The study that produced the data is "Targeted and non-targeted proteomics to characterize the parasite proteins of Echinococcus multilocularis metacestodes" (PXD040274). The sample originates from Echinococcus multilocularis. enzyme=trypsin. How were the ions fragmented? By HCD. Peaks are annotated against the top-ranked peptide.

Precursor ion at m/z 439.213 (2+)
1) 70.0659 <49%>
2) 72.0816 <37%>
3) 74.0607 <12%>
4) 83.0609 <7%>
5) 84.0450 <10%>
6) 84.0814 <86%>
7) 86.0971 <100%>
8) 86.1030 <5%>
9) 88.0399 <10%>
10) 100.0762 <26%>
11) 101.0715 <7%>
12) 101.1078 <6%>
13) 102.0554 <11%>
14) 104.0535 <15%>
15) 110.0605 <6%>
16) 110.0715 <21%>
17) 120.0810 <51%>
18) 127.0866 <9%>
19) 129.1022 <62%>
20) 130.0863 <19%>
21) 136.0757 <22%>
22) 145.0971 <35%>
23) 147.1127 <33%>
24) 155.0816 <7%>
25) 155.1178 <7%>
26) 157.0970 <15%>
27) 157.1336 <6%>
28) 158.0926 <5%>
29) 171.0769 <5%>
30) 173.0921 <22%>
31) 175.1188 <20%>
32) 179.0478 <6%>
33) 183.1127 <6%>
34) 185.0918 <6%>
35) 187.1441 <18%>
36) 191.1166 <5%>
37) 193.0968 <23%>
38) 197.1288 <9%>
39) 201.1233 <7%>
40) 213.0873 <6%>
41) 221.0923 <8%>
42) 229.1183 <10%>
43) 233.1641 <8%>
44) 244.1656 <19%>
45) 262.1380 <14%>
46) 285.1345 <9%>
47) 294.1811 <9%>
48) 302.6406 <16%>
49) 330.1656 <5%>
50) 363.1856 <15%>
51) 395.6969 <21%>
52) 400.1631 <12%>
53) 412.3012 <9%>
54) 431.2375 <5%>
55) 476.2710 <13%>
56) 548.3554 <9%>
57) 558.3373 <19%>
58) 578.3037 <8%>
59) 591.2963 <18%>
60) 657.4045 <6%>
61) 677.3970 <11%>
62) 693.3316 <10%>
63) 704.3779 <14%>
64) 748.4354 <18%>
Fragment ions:
| m/z | ion |
|---|---|
| 70.0659 | imm(P) |
| 84.0814 | imm(K-NH3) |
| 88.0399 | imm(D) |
| 101.1078 | imm(K) |
| 110.0715 | imm(H) |
| 120.0810 | imm(F) |
| 129.1022 | y1-H2O |
| 130.0863 | y1-NH3 |
| 147.1127 | y1 |
| 157.0970 | a2 |
| 185.0918 | b2 |
| 294.1811 | y2 |
| 395.6969 | y6²⁺ |
| 400.1631 | int DFH |
| 431.2375 | y3 |
| 578.3037 | y4 |
| 693.3316 | y5 |
Peptide matches:
1. SPDFHFK (confidence 99%)
Formula: C42H56N10O11
Calculated monoisotopic mass: 876.4130 Da
Intensity explained: 38%
Species: Echinococcus multilocularis
Probable second peptide in the scan: ATLDLTDK, 2+, precursor 438.74. Ions: b2 173.0921, y2 262.1380, y3 363.1856, y4 476.2710, y5 591.2963, y6 704.3779